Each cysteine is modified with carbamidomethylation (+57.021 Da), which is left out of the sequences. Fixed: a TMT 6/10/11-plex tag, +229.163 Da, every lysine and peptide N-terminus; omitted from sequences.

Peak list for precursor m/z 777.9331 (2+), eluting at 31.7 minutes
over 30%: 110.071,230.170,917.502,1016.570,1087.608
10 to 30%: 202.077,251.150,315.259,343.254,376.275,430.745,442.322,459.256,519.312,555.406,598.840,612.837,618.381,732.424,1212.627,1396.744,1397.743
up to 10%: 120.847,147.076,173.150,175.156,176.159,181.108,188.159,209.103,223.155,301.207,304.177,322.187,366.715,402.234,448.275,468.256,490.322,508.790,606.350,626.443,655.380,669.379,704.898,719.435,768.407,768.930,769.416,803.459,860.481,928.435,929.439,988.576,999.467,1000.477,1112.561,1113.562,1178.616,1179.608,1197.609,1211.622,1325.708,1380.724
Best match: AFAVNAGGVAHLAQ
Confidence: 99%
Other possibilities: none in contention
Chemical formula: C67[13C]4H112N19[15N]O19; Matched intensity: 60%; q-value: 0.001; From protein: dTDP-4-dehydrorhamnose reductase (rfbD, A0A411DNR5); Neutral mass: 1553.852 Da; Termini: one end was not made by the enzyme; Stretches of unproven order: none
Ion assignments:
- 110.071: immonium H
- 147.076: y1
- 181.108: internal AH-CO
- 209.103: internal AH
- 223.155: internal HL-CO
- 230.170: cleaved tag
- 251.150: internal HL
- 301.207: b1
- 322.187: internal AHL
- 448.275: b2
- 468.256: y4
- 519.312: b3
- 612.837: b11++
- 618.381: b4
- 669.379: b12++
- 704.898: b13++
- 732.424: b5
- 768.930: p-H2O++
- 769.416: p-NH3++
- 803.459: b6
- 860.481: b7
- 917.502: b8
- 988.576: a9
- 1016.570: b9
- 1087.608: b10

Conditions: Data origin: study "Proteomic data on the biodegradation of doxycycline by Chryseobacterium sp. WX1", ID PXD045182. Sampled organism(s): Chryseobacterium sp. P567. Sample conditions: strain: WX1; material: cells; time: 24 h; medium: doxycycline degradation medium. The digestion used trypsin. MS instrument: Orbitrap Exploris 480 | fragmentation: HCD.